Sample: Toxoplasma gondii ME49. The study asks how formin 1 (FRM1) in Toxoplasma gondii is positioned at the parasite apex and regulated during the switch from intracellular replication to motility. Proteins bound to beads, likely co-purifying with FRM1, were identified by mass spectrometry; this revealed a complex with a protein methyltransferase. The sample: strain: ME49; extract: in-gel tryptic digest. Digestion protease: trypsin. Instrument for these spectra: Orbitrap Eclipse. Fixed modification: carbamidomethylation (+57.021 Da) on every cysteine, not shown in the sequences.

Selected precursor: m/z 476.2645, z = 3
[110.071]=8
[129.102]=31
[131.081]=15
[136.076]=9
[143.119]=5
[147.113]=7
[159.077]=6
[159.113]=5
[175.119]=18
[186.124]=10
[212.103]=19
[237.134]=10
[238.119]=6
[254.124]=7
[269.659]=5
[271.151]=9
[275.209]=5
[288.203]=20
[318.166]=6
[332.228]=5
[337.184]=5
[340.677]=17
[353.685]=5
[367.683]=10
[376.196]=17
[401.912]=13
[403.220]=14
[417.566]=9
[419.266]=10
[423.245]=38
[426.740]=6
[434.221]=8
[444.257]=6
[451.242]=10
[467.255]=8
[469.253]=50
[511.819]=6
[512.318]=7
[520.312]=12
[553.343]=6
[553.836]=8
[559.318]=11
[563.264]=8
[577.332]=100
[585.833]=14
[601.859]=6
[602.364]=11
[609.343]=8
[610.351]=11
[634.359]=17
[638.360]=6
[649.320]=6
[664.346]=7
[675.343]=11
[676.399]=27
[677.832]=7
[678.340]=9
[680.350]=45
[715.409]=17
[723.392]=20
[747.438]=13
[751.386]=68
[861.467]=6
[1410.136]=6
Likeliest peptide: NRPTPNAVGTSGKK (confidence 99%)
Modified residues: none | Elemental formula: C59H103N21O20 | Calculated mass: 1425.7688 Da | Bond coverage: 11 of 13 | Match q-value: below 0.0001 | Protein: Uncharacterized protein (TGME49_263320, A0A125YZ15) | Location: 98-111 | Residues the ladder does not order: N1-R2, P3-T4
Annotation: 129.102 -> y1-H2O, 131.081 -> int GT-CO, 147.113 -> y1, 159.077 -> int GT, 186.124 -> int GK, 212.103 -> int PN, 254.124 -> b2-NH3, 271.151 -> b2, 275.209 -> y2, 332.228 -> y3, 340.677 -> b6^2, 367.683 -> b7-NH3^2, 376.196 -> b7^2, 419.266 -> y4, 451.242 -> b4-H2O, 469.253 -> b4, 520.312 -> y5, 559.318 -> y6-H2O, 577.332 -> y6, 676.399 -> y7, 680.350 -> b6, 723.392 -> a7, 747.438 -> y8, 751.386 -> b7, 861.467 -> y9